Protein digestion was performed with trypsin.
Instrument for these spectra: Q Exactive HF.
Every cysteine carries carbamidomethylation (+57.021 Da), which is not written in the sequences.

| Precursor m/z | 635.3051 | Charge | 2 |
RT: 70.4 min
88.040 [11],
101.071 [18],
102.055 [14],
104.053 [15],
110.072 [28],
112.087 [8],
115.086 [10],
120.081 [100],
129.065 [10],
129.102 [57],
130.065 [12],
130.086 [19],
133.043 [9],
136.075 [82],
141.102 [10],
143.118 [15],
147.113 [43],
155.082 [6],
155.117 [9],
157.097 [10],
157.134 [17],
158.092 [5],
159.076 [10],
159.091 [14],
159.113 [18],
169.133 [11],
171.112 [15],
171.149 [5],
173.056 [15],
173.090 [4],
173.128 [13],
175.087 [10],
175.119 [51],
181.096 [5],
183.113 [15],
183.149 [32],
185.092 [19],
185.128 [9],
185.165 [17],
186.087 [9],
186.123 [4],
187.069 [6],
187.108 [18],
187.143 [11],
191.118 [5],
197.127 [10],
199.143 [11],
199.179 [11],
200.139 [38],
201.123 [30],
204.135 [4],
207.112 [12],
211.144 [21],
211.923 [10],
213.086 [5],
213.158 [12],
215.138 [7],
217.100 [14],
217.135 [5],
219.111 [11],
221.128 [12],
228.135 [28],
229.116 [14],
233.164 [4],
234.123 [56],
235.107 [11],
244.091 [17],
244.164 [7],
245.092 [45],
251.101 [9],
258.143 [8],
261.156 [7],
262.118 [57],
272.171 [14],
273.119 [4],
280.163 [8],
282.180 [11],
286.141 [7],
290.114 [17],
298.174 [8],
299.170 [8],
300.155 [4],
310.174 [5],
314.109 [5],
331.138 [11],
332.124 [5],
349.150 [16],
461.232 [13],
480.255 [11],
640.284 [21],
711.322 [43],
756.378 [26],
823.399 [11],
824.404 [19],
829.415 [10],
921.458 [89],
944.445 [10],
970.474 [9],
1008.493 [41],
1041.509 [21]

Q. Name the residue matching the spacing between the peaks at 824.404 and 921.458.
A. That is a gap of 97.054, so it matches proline (P) (residue mass 97.053).

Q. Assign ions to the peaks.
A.
y1 +R: 175.12
y4 +AYA: 480.26
y5 +C: 640.28
y6 +A: 711.32
y7 +L: 824.40
y8 +P: 921.46
y8²⁺: 461.23
y9 +S: 1008.49
b2 +NF: 262.12
b3 +S: 349.15
y1-NH3: 158.09
b2-NH3: 245.09
b3-H2O: 331.14
b3-NH3: 332.12
a2: 234.12
internal SPL-H2O: 280.16
internal PLA: 282.18
internal SPL: 298.17
imm(R-NH3): 112.09
imm(F): 120.08
imm(C(cam)): 133.04
imm(Y): 136.08

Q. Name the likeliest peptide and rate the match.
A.
1) NFSPLACAYAR | 0.99

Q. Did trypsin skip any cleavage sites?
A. It has none.

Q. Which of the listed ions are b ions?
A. b2 and b3.

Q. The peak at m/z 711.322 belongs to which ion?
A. The ion y6 accounts for m/z 711.322: the last 6 residues (ACAYAR), charge 1+.

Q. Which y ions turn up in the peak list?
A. y1, y4, y5, y6, y7, y8 and y9.